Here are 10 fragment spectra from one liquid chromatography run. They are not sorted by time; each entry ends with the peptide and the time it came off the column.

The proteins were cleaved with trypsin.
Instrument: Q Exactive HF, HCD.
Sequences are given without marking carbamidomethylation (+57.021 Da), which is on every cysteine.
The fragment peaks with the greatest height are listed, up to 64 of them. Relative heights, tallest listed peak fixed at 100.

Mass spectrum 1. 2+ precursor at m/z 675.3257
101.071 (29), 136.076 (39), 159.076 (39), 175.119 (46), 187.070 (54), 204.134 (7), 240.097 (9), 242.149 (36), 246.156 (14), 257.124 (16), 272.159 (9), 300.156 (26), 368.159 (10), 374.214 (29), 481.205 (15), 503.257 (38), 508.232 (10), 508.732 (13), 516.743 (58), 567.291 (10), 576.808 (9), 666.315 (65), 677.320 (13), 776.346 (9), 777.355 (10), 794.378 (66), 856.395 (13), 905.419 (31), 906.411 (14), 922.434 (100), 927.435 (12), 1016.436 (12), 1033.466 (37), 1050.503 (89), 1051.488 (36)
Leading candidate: DAIQQQYEQAR (almost certain)
Identified fragments:
m/z 101.071: Q immonium
m/z 136.076: Y immonium
m/z 159.076: a2
m/z 175.119: y1
m/z 187.070: b2
m/z 242.149: int(IQ)
m/z 246.156: y2
m/z 257.124: int(QQ)
m/z 272.159: a3
m/z 300.156: b3
m/z 374.214: y3
m/z 503.257: y4
m/z 516.743: y8-H2O(2+)
m/z 666.315: y5
m/z 777.355: y6-NH3
m/z 794.378: y6
m/z 905.419: y7-NH3
m/z 922.434: y7
m/z 1033.466: y8-NH3
m/z 1050.503: y8
RT: 36.7 min

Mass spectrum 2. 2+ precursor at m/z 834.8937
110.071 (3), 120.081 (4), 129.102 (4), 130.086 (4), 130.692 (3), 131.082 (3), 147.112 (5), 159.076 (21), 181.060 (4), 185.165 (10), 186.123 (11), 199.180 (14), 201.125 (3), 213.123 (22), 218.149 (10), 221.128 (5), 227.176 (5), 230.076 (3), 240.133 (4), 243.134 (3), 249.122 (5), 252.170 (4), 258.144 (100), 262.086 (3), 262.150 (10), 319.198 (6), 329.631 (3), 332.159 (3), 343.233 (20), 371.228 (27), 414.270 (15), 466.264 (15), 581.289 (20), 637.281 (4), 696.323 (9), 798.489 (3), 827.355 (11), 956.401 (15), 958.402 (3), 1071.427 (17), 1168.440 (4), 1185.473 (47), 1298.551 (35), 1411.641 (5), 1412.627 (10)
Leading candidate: TGVILNDEMDDFTAK (almost certain)
Identified fragments:
m/z 120.081: F immonium
m/z 129.102: y1-H2O
m/z 130.086: y1-NH3
m/z 131.082: a2
m/z 147.112: y1
m/z 159.076: b2
m/z 199.180: int(IL-CO)
m/z 201.125: y2-NH3
m/z 218.149: y2
m/z 221.128: int(FT-CO)
m/z 227.176: int(IL)
m/z 230.076: int(ND)
m/z 240.133: b3-H2O
m/z 249.122: int(FT)
m/z 258.144: b3
m/z 319.198: y3
m/z 343.233: a4
m/z 371.228: b4
m/z 466.264: y4
m/z 581.289: y5
m/z 696.323: y6
m/z 827.355: y7
m/z 956.401: y8
m/z 1071.427: y9
m/z 1168.440: y10-NH3
m/z 1185.473: y10
m/z 1298.551: y11
m/z 1411.641: y12
RT: 102.9 min

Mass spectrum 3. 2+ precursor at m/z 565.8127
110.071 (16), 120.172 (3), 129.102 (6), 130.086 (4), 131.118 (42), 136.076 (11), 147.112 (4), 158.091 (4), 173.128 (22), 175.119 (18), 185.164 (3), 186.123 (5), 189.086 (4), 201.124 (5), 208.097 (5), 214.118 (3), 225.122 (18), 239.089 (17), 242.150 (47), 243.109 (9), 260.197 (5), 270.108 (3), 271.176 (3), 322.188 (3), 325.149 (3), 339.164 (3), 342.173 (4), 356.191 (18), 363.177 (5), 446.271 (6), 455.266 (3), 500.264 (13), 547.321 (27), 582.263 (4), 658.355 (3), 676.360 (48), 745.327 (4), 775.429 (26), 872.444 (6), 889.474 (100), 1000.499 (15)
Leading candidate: LQNVETSAIR (almost certain)
Identified fragments:
m/z 158.091: y1-NH3
m/z 175.119: y1
m/z 186.123: int(NV-CO)
m/z 189.086: int(TS)
m/z 214.118: int(NV)
m/z 225.122: b2-NH3
m/z 242.150: b2
m/z 243.109: int(QN)
m/z 271.176: y2-NH3
m/z 339.164: b3-NH3
m/z 356.191: b3
m/z 446.271: y4
m/z 455.266: b4
m/z 500.264: y9-H2O(2+)
m/z 547.321: y5
m/z 658.355: y6-H2O
m/z 676.360: y6
m/z 775.429: y7
m/z 872.444: y8-NH3
m/z 889.474: y8
m/z 1000.499: y9-NH3
RT: 44.9 min

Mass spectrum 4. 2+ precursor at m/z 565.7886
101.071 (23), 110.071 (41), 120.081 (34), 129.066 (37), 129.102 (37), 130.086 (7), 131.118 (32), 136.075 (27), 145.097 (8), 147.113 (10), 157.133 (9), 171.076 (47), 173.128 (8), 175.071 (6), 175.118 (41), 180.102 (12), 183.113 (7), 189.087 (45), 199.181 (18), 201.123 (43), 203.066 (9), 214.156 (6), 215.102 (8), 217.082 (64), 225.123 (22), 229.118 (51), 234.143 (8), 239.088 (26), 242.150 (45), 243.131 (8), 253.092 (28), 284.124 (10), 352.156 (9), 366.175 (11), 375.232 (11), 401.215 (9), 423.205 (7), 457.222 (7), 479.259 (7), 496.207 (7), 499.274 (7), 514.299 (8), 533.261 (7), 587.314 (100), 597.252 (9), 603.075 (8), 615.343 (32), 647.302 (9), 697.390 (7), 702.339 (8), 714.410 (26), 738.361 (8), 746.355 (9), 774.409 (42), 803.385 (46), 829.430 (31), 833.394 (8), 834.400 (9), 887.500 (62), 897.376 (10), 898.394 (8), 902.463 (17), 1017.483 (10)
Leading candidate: LDVTDPDSIR (almost certain)
Identified fragments:
m/z 175.118: y1
m/z 201.123: a2
m/z 229.118: b2
m/z 375.232: y3
m/z 587.314: y5
m/z 702.339: y6
m/z 803.385: y7
m/z 902.463: y8
m/z 1017.483: y9
RT: 65.3 min

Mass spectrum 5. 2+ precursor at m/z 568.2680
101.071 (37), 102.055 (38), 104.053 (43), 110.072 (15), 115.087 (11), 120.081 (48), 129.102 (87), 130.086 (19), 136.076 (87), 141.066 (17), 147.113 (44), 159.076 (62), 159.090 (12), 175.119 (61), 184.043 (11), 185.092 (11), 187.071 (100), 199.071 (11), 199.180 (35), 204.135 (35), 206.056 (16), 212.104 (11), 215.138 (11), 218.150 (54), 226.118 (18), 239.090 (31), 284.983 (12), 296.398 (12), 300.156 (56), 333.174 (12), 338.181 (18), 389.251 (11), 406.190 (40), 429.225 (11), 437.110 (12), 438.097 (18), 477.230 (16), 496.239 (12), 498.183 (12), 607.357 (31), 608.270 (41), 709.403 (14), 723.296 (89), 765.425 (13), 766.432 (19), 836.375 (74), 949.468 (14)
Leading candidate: GELLDMASDGK (almost certain)
Identified fragments:
m/z 102.055: E immonium
m/z 104.053: M immonium
m/z 129.102: y1-H2O
m/z 130.086: y1-NH3
m/z 147.113: y1
m/z 159.076: a2
m/z 187.071: b2
m/z 204.135: y2
m/z 300.156: b3
m/z 406.190: y4
m/z 477.230: y5
m/z 608.270: y6
m/z 723.296: y7
m/z 836.375: y8
m/z 949.468: y9
RT: 72.6 min

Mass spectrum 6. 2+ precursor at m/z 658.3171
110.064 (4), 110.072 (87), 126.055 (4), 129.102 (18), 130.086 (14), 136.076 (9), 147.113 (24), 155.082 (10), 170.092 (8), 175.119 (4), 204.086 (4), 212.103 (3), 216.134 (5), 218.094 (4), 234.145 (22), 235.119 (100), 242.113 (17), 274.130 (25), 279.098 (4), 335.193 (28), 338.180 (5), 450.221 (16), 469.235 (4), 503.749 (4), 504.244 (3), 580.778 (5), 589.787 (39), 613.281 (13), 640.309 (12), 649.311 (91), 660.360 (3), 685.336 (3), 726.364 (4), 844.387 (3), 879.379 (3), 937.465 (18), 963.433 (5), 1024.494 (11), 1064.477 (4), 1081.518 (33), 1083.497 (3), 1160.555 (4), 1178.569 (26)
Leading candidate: HPGSPNLYDTSK (almost certain)
Identified fragments:
m/z 110.072: H immonium
m/z 129.102: y1-H2O
m/z 130.086: y1-NH3
m/z 136.076: Y immonium
m/z 147.113: y1
m/z 155.082: int(PG)
m/z 212.103: int(PN)
m/z 216.134: y2-H2O
m/z 234.145: y2
m/z 235.119: b2
m/z 242.113: int(PGS)
m/z 274.130: b3-H2O
m/z 279.098: int(YD)
m/z 335.193: y3
m/z 450.221: y4
m/z 469.235: y8(2+)
m/z 503.749: y9-H2O(2+)
m/z 580.778: y11-H2O(2+)
m/z 589.787: y11(2+)
m/z 613.281: y5
m/z 649.311: precursor-H2O(2+)
m/z 685.336: b7-H2O
m/z 726.364: y6
m/z 937.465: y8
m/z 963.433: b9-H2O
m/z 1024.494: y9
m/z 1064.477: b10-H2O
m/z 1081.518: y10
m/z 1160.555: y11-H2O
m/z 1178.569: y11
RT: 33.8 min

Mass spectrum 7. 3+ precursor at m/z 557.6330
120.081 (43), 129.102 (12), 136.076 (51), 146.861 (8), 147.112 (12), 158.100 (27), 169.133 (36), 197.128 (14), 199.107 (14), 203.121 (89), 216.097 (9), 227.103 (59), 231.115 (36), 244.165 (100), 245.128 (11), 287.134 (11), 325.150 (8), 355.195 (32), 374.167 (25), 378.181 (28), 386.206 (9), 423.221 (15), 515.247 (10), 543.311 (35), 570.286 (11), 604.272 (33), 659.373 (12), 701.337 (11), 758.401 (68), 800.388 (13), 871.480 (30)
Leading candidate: MVFPEPVISQAVEPK (almost certain)
Identified fragments:
m/z 120.081: F immonium
m/z 129.102: y1-H2O
m/z 147.112: y1
m/z 169.133: int(PV-CO)
m/z 197.128: int(PV)
m/z 199.107: int(PE-CO)
m/z 203.121: a2
m/z 216.097: int(SQ)
m/z 227.103: int(PE)
m/z 231.115: b2
m/z 244.165: y2
m/z 245.128: int(FP)
m/z 287.134: int(SQA)
m/z 355.195: y3-H2O
m/z 374.167: int(FPE)
m/z 378.181: b3
m/z 423.221: int(PEPV)
m/z 543.311: y5
m/z 604.272: b5
m/z 701.337: b6
m/z 758.401: y7
m/z 800.388: b7
m/z 871.480: y8
RT: 119.4 min

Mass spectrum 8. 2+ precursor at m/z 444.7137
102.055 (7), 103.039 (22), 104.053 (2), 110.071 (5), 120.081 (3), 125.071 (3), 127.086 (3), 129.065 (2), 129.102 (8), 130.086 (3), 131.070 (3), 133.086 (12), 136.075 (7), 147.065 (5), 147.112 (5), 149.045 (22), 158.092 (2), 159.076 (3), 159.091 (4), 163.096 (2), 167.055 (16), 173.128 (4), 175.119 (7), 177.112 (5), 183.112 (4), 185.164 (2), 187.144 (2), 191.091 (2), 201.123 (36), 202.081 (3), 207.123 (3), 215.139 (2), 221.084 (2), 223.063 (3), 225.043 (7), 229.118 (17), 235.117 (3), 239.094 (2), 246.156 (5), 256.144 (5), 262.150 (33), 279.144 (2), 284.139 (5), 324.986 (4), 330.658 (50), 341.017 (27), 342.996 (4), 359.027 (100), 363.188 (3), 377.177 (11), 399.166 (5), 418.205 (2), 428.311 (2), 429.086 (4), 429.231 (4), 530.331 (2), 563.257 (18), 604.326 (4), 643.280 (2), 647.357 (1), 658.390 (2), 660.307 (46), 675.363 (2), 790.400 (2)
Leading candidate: VEPWDSR (almost certain)
Identified fragments:
m/z 102.055: E immonium
m/z 158.092: y1-NH3
m/z 159.091: W immonium
m/z 175.119: y1
m/z 201.123: a2
m/z 229.118: b2
m/z 262.150: y2
m/z 330.658: y5(2+)
m/z 377.177: y3
m/z 399.166: int(PWD)
m/z 563.257: y4
m/z 643.280: y5-NH3
m/z 660.307: y5
RT: 46.2 min

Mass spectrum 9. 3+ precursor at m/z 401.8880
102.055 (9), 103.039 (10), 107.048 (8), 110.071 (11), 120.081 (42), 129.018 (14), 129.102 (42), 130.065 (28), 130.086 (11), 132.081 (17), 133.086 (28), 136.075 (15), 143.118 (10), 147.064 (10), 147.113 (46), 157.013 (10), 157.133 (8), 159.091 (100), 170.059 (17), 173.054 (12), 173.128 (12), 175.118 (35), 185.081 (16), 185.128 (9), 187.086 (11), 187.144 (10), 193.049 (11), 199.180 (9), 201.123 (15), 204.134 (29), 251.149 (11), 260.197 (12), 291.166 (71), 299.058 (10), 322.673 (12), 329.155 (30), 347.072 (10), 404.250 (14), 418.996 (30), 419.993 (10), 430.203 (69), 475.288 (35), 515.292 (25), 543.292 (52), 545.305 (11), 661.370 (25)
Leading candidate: RGDTLWAISGK (almost certain)
Identified fragments:
m/z 129.102: y1-H2O
m/z 130.086: y1-NH3
m/z 147.113: y1
m/z 157.133: int(AI-CO)
m/z 159.091: W immonium
m/z 173.054: int(GD)
m/z 173.128: int(IS-CO)
m/z 185.128: int(AI)
m/z 201.123: int(IS)
m/z 204.134: y2
m/z 291.166: y3
m/z 322.673: y6-NH3(2+)
m/z 329.155: b3
m/z 404.250: y4
m/z 430.203: b4
m/z 475.288: y5
m/z 515.292: a5
m/z 543.292: b5
m/z 661.370: y6
RT: 79.3 min

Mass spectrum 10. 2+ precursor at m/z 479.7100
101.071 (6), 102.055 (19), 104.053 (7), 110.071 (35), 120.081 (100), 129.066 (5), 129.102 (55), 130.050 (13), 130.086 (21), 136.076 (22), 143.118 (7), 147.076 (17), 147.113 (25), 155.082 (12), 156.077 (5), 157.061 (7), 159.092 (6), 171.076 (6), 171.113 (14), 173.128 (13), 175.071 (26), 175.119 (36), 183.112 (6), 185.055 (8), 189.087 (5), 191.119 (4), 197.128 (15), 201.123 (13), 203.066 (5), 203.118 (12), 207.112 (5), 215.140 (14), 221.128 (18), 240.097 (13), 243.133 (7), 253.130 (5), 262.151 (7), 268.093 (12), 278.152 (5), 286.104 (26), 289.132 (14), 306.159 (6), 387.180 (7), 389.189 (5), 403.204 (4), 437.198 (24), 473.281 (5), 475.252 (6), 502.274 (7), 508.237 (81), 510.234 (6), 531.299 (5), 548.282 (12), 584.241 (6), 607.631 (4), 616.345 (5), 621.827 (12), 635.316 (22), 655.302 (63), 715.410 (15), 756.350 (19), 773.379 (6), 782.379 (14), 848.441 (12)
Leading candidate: DSTFAMMR (almost certain)
Identified fragments:
m/z 104.053: M immonium
m/z 120.081: F immonium
m/z 171.076: int(ST-H2O)
m/z 175.071: a2
m/z 175.119: y1
m/z 185.055: b2-H2O
m/z 189.087: int(ST)
m/z 203.066: b2
m/z 286.104: b3-H2O
m/z 289.132: y2-NH3
m/z 306.159: y2
m/z 437.198: y3
m/z 508.237: y4
m/z 655.302: y5
m/z 756.350: y6
RT: 66.4 min